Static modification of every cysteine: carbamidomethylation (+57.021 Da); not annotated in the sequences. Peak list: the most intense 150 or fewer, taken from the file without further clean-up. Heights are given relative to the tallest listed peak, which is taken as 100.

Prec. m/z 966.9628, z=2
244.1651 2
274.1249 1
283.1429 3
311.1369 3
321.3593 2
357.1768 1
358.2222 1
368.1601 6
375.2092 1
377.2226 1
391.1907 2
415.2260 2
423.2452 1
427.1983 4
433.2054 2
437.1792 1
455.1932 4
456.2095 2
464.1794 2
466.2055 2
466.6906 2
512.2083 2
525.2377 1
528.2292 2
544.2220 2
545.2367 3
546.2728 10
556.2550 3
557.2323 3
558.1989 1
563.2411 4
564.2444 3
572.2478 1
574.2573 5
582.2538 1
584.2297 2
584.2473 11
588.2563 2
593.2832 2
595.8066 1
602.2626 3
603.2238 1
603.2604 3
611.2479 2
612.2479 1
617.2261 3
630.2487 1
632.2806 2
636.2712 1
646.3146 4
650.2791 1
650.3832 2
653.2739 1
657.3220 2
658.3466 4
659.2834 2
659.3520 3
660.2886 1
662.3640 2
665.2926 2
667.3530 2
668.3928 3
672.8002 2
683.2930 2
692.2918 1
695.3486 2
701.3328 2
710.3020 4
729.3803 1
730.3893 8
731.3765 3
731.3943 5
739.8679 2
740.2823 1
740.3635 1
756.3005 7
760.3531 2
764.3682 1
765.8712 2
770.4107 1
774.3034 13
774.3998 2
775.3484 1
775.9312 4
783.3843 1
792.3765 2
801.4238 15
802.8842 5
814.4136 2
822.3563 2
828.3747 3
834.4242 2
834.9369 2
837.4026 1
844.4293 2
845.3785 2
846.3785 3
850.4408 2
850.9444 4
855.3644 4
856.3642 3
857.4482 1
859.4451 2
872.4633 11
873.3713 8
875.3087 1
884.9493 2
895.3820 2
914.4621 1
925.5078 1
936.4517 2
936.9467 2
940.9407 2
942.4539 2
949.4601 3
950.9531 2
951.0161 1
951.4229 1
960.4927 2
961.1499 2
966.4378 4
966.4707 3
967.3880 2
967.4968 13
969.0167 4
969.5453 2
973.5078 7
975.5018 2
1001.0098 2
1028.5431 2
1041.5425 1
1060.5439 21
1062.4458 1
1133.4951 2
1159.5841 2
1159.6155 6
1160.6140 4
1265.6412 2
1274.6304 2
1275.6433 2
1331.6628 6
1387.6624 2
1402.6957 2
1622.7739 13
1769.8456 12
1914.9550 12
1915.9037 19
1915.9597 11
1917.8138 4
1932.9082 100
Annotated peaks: 244.17 (y2); 283.14 (a2); 311.14 (b2); 368.16 (b3); 415.23 (y4); 427.20 (a4); 437.18 (b4-H2O); 455.19 (b4); 546.27 (y5); 584.25 (b5-H2O); 602.26 (b5); 603.26 (b5 iso1); 657.32 (y14-H2O 2+); 659.28 (b6); 660.29 (b6 iso1); 730.39 (y7); 731.39 (y7 iso1); 739.87 (y15 2+); 740.36 (y15 2+ iso1); 756.30 (b7-H2O); 774.30 (b7); 783.38 (y16 2+); 801.42 (y8); 802.88 (y17-H2O 2+); 845.38 (a8); 855.36 (b8-H2O); 856.36 (b8-H2O iso1); 872.46 (y9); 873.37 (b8); 973.51 (y10); 1060.54 (y11); 1159.62 (y12); 1160.61 (y12 iso1); 1274.63 (y13); 1275.64 (y13 iso1); 1331.66 (y14); 1387.66 (b14); 1622.77 (y17); 1769.85 (y18); 1932.91 (precursor)
Top hit: YFGSFGDVSTAAAIMGNPK (confidence 0.99)
PTMs: none
Elemental formula: C87H129N21O27S
Error: +1.2 ppm
Explained intensity: 54%
Bonds covered: 15 of 18
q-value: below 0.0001
Neutral mass: 1931.911 Da
Order not fixed by the main ion series: A13-I14, G16-N17, P18-K19

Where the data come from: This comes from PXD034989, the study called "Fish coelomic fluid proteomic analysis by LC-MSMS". The proteins were cleaved with trypsin. Tandem mass spectra were obtained on timsTOF Pro.